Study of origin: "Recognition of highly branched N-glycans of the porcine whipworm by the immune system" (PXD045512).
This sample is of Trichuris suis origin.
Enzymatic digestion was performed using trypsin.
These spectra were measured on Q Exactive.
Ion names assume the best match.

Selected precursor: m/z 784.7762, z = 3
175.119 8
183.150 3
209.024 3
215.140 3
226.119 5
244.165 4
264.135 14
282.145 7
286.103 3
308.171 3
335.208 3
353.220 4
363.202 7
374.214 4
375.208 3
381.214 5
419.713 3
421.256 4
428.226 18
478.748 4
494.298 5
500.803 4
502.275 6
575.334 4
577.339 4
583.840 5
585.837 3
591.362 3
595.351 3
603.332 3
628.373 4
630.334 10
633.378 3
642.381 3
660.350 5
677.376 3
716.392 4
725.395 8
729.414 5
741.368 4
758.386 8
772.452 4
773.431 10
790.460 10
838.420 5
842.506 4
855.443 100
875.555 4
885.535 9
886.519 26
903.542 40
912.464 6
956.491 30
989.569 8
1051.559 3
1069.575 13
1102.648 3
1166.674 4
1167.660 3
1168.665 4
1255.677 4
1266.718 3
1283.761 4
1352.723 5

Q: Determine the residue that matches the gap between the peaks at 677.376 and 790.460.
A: Difference 113.084, in line with leucine or isoleucine (L/I) (residue mass 113.084).

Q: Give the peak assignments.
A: y1 +R 175.119, y3 +AQ 374.214, y4 +Q 502.275, y5 +Q 630.334, y6 +Q 758.386, y7 +P 855.443, y7^2 428.226, y8 +T 956.491, y8^2 478.748, y9 +L 1069.575, y11 +SV 1255.677, y12 +P 1352.723, y13^2 +P 725.395, b7 677.376, b8 +L 790.460, b9 +L 903.542, b10^2 +P 500.803, b13 +PSV 1283.761, b13^2 642.381, y6-NH3 741.368, y7-NH3 838.420, y7-NH3^2 419.713, y9-H2O 1051.559, y13-H2O^2 716.392, b6-NH3 603.332, b7-NH3 660.350, b8-H2O 772.452, b8-NH3 773.431, b9-H2O 885.535, b9-NH3 886.519, b12-H2O 1166.674, b12-NH3 1167.660, b12-H2O^2 583.840, b13-NH3 1266.718, b13-H2O^2 633.378, int LT 215.140, int PQ 226.119, int PPS-H2O 264.135, int PPS 282.145, int GIH 308.171, int PPSV 381.214, int LGIH 421.256, int PPSVL 494.298

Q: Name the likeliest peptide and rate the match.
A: {"QALGIHGLLPPSVLTPQQQAQR": "99%"}

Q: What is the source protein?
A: Malic enzyme (M514_03287, A0A085NL52), residues 63 to 84.